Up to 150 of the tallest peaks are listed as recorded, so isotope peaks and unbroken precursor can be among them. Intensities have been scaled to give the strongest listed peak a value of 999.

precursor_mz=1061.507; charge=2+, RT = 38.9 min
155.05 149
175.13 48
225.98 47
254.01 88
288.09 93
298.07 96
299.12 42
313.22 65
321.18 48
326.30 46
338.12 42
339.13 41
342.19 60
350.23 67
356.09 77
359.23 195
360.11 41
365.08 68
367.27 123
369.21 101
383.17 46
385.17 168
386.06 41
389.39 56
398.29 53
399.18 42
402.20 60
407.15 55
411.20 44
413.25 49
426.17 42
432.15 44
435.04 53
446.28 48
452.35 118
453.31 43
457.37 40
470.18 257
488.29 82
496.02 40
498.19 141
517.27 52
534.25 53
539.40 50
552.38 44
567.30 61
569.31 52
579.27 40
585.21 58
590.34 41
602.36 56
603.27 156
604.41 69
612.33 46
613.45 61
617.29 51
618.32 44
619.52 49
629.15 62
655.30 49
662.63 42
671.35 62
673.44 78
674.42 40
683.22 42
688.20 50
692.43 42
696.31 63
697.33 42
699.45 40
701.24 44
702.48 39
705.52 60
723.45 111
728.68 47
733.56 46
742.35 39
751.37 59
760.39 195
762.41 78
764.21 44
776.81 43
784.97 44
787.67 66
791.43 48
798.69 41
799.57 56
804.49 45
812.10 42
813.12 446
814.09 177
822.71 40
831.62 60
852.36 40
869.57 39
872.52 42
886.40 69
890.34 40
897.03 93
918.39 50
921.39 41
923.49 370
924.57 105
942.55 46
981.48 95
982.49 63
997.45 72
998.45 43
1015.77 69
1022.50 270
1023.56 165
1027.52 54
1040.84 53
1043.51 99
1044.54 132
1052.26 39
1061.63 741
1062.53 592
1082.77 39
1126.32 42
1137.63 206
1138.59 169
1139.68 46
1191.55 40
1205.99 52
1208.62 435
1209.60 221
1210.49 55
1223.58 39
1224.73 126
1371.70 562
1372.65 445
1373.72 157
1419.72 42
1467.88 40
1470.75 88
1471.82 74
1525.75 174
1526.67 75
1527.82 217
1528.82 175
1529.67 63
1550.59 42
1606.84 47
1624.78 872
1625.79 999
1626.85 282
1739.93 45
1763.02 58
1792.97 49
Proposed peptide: DDGPLPGVYADVYSAQDALR (near certain)
Intensity explained: 49%
Bond coverage: 15 of 19
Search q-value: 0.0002
Measured neutral mass: 2120.999 Da
Residues whose order the peaks leave open: D1-G3, Q16-D17, A18-L19
Fragment matches:
175.13,y1
288.09,b3
342.19,y3-NH3
359.23,y3
360.11,y3 isotope
367.27,b4-H2O
385.17,b4
386.06,b4 isotope
470.18,a5
498.19,b5
567.30,a6
602.36,y5
673.44,y6
674.42,y6 isotope
723.45,a8
751.37,b8
760.39,y7
813.12,y15^2+
886.40,a9
923.49,y8
924.57,y8 isotope
1022.50,y9
1023.56,y9 isotope
1137.63,y10
1138.59,y10 isotope
1191.55,y11-NH3
1208.62,y11
1209.60,y11 isotope
1371.70,y12
1372.65,y12 isotope
1470.75,y13
1471.82,y13 isotope
1527.82,y14
1528.82,y14 isotope
1606.84,y15-H2O
1624.78,y15
1625.79,y15 isotope

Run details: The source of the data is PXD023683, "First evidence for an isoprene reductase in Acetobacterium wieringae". Sample details: organism: enrichment culture (Acetobacterium wieringae and Comamonas sp.); material: cells; medium: H2/bicarbonate minimal medium; treatment: no isoprene; time: 10 days. The digest was prepared with trypsin. The mass spectrometer used was Orbitrap Fusion Lumos, with HCD as the fragmentation method. Fragment m/z values are accurate only to about 0.5.